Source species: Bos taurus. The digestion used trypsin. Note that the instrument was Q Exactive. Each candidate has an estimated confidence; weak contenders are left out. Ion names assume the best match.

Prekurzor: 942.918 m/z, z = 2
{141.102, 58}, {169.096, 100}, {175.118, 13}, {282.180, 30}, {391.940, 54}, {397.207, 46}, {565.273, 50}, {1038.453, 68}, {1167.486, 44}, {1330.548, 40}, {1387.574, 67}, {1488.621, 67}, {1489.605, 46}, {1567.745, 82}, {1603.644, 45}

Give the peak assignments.
175.118 = y1+, 565.273 = y5+, 1038.453 = y9+, 1167.486 = y10+, 1330.548 = y11+, 1387.574 = y12+, 1488.621 = y13+, 1603.644 = y14+, 169.096 = b2+, 282.180 = b3+, 397.207 = b4+, 141.102 = a2+

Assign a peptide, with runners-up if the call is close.
PALDTGYETEQDTMASR
Est. probability: 99%

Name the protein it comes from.
Semaphorin-4D (SEMA4D, A0A3Q1LQU8), residues 810 to 826.

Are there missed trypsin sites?
No site was missed.